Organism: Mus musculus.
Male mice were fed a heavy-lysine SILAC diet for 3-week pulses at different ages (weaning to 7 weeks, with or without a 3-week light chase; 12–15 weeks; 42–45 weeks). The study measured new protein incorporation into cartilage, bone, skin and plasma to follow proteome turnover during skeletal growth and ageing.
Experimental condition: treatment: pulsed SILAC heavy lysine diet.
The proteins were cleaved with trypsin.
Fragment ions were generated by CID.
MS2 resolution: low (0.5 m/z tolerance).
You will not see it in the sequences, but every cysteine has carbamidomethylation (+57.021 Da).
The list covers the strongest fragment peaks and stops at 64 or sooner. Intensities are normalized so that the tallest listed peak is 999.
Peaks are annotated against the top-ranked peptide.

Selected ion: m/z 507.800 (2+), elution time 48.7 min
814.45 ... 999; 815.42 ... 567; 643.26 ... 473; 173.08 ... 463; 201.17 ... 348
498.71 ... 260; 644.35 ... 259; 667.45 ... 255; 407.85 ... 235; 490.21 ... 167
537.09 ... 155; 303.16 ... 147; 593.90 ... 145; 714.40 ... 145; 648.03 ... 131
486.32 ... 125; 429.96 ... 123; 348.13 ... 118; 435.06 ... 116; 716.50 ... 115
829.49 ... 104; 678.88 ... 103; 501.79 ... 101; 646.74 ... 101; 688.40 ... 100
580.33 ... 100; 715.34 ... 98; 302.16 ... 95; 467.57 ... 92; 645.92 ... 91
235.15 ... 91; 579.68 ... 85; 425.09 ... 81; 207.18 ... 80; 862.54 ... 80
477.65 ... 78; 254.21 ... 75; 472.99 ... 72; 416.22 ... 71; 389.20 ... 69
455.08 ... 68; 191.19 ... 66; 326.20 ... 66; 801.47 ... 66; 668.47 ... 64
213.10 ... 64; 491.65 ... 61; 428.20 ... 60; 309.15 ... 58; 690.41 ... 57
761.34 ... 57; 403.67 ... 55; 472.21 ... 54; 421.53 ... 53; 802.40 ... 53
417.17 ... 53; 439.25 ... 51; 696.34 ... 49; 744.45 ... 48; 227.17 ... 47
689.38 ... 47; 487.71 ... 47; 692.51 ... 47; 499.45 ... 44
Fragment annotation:
254.21  y2 +TK[Label:13C(6)]
580.33  y5 +NIV
667.45  y6 +S
814.45  y7 +F
407.85  y7 2+
201.17  b2 +SL
348.13  b3 +F
435.06  b4 +S
761.34  b7 +NIV
862.54  b8 +T
744.45  b7-NH3
173.08  a2
498.71  prec-H2O 2+
668.47  y6 isotope
815.42  y7 isotope
Candidate peptides: {"SLFSNIVTK[Label:13C(6)]": "98%"}
Elemental formula: C40[13C]6H77N11O14
Share of listed intensity explained: 45%
Bonds covered: 5 of 8
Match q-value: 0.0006
Source protein: Bifunctional purine biosynthesis protein ATIC (Atic, Q9CWJ9)
Protein's organism: Mus musculus
Precursor neutral mass: 1013.585 Da
Residues whose order the peaks leave open: S1-L2, N5-V7